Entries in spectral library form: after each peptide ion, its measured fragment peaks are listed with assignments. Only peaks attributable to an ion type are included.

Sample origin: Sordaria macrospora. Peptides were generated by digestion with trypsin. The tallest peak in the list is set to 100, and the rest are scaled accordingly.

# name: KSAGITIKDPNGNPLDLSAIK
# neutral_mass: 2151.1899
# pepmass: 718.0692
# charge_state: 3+
idx|MZ|Abund|ion
1|856.514|100|y8
2|1238.673|49|y12
3|1027.586|26|y10
4|1012.564|23|y20^2
5|1353.707|22|y13
6|619.843|21|y12^2
7|428.761|20|y8^2
8|531.351|17|y5
9|646.380|16|y6
10|671.407|16|b7
11|326.171|14|int PLD
12|811.426|14|b16^2
13|648.849|14|b13^2
14|712.391|13|prec-17^3
15|896.517|13|b9-18
16|741.396|12|y14^2
17|260.196|11|y2
18|1481.778|10|y14
19|212.103|10|int PN
20|418.266|9|y4
21|558.323|8|b6
22|848.465|7|y16^2
23|759.467|7|y7
24|1296.675|6|b13
25|969.031|6|y19^2
26|970.547|6|y9
27|272.162|5|int GIT
28|1141.624|5|y11
29|159.076|5|int SA
30|712.065|5|prec-18^3
END
Estimated confidence: 99%

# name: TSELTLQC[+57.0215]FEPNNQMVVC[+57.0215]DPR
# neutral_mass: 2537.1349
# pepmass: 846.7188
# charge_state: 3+
idx|MZ|Abund|ion
1|272.171|100|y2
2|745.365|25|y6
3|876.406|25|y7
4|646.298|23|y5
5|1329.610|14|y11
6|547.227|10|y4
7|454.205|10|int PNNQ
8|514.250|9|b5-18
9|318.130|7|b3
10|300.119|7|b3-18
11|627.337|7|b6-18
12|1004.475|5|y8
13|431.211|5|b4
14|175.116|4|y1
15|308.105|4|int C[+57.0215]F
16|1118.504|4|y9
17|280.111|4|int C[+57.0215]F-28
18|532.260|4|b5
19|326.142|4|int PNN
20|755.385|4|b7-18
21|212.102|4|int PN
22|1232.536|4|y10
23|645.348|3|b6
24|413.204|3|b4-18
25|684.310|3|int PNNQMV
26|585.241|3|int PNNQM
27|773.399|3|b7
28|255.145|2|y2-17
29|277.119|2|int FE
30|189.086|2|b2
END
Estimated confidence: 99%

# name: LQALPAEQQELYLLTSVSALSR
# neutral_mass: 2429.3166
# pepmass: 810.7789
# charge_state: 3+
idx|MZ|Abund|ion
1|820.452|100|y8
2|933.536|66|y9
3|313.187|65|b3
4|719.405|53|y7
5|533.304|42|y5
6|1108.566|37|b10
7|1221.648|35|b11
8|1046.622|32|y10
9|242.149|32|b2
10|632.371|31|y6
11|426.270|30|b4
12|1209.683|27|y11
13|683.297|22|int PAEQQE
14|446.272|20|y4
15|1384.708|16|b12
16|915.526|11|y9-18
17|398.276|9|a4
18|262.151|8|y2
19|175.119|8|y1
20|375.236|8|y3
21|426.200|8|int PAEQ
22|298.139|7|int PAE
23|554.255|6|int PAEQQ
24|802.437|6|y8-18
25|723.401|6|b7
26|249.159|5|int LY-28
27|277.155|5|int LY
28|851.461|5|b8
END
Estimated confidence: 99%

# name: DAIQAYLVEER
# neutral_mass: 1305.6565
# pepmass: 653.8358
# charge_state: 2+
idx|MZ|Abund|ion
1|879.456|100|y7
2|1007.516|91|y8
3|808.420|80|y6
4|645.357|38|y5
5|532.273|30|y4
6|187.071|27|b2
7|990.483|25|y8-17
8|304.162|21|y2
9|433.205|21|y3
10|300.155|18|b3
11|495.255|18|y8-18^2
12|242.150|16|int IQ
13|175.119|15|y1
14|159.077|11|a2
15|101.070|9|Imm-Q
16|499.253|8|b5
17|272.161|7|a3
18|136.075|7|Imm-Y
19|200.103|6|int QA
20|428.216|5|b4
21|313.187|5|int AIQ
22|431.229|4|y7-18^2
END
Estimated confidence: 99%

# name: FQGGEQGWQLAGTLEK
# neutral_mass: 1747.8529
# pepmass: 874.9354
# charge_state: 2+
idx|MZ|Abund|ion
1|1102.590|100|y10
2|618.346|70|y6
3|547.309|60|y5
4|731.428|54|y7
5|276.132|53|b2
6|859.491|38|y8
7|1045.570|36|y9
8|1230.648|34|y11
9|259.108|30|b2-17
10|1213.625|28|y11-17
11|842.458|27|y8-17
12|1416.710|22|y13
13|372.154|21|int QGGE
14|389.240|16|y3
15|333.154|15|b3
16|147.113|14|y1
17|1455.714|13|b14-18
18|490.288|13|y4
19|258.145|11|y2-18
20|1359.691|11|y12
21|187.071|11|int GE
22|129.102|11|y1-18
23|1456.683|11|b14-17
24|244.092|10|int GGE
25|501.214|10|b5-18
26|186.089|9|int QG
27|792.400|9|y15-18^2
28|841.476|8|y8-18
END
Estimated confidence: 99%

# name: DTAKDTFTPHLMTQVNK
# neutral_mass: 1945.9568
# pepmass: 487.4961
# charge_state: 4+
idx|MZ|Abund|ion
1|970.507|100|y8
2|189.087|81|a2
3|833.452|78|y7
4|534.285|65|y9^2
5|235.120|64|int PH
6|720.369|57|y6
7|261.156|51|y2
8|632.285|46|b6
9|147.113|37|y1
10|217.081|36|b2
11|360.224|36|y3
12|589.330|35|y5
13|1067.563|35|y9
14|1531.750|25|y13
15|200.139|24|int AK
16|244.128|23|y2-17
17|251.150|19|int HL
18|471.256|18|y4-17
19|557.760|18|b10^2
20|1513.730|17|y13-18
21|531.245|14|b5
22|199.071|14|b2-18
23|779.354|13|b7
24|1730.884|13|y15
25|761.348|12|b7-18
26|207.123|12|int PH-28
27|416.212|12|b4
28|223.154|11|int HL-28
END
Estimated confidence: 99%